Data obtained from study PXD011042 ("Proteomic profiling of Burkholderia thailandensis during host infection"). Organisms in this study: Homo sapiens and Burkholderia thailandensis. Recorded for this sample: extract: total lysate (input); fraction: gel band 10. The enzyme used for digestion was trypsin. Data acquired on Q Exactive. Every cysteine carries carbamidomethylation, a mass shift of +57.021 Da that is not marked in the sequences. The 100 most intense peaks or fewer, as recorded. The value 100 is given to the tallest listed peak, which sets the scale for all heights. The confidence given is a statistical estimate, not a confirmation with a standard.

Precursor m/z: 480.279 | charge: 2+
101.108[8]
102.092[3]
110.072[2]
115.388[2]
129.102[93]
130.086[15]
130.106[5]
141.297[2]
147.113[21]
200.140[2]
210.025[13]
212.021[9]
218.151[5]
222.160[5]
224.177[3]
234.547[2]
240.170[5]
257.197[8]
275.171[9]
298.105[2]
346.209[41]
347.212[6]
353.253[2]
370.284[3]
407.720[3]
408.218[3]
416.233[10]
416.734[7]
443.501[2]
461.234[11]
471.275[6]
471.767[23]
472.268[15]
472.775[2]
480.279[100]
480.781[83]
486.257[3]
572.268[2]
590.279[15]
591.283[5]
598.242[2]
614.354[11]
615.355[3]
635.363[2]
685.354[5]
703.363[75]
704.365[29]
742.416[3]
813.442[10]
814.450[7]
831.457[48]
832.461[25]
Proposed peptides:
#1 KKLEDAGAK: near certain, 99%
Modified residues: none | Formula: C41H74N12O14 | Organism: Burkholderia thailandensis | Measured neutral mass: 958.543 Da
Annotation: 101.108 (a1+), 129.102 (y1-H2O+), 130.086 (y1-NH3+), 130.106 (y1-H2O+ M+1), 147.113 (y1+), 200.140 (y2-H2O+), 218.151 (y2+), 240.170 (b2-NH3+), 257.197 (b2+), 275.171 (y3+), 346.209 (y4+), 347.212 (y4+ M+1), 353.253 (b3-NH3+), 370.284 (b3+), 407.720 (y8-NH3++), 408.218 (y8-NH3++ M+1), 416.233 (y8++), 416.734 (y8++ M+1), 461.234 (y5+), 471.275 (parent-H2O++), 471.767 (parent-NH3++), 472.268 (parent-NH3++ M+1), 480.279 (parent++), 480.781 (parent++ M+1), 486.257 (internal KLED), 572.268 (y6-H2O+), 590.279 (y6+), 591.283 (y6+ M+1), 614.354 (b5+), 615.355 (b5+ M+1), 685.354 (y7-H2O+), 703.363 (y7+), 704.365 (y7+ M+1), 742.416 (b7+), 813.442 (b8+), 814.450 (b8+ M+1), 831.457 (y8+), 832.461 (y8+ M+1)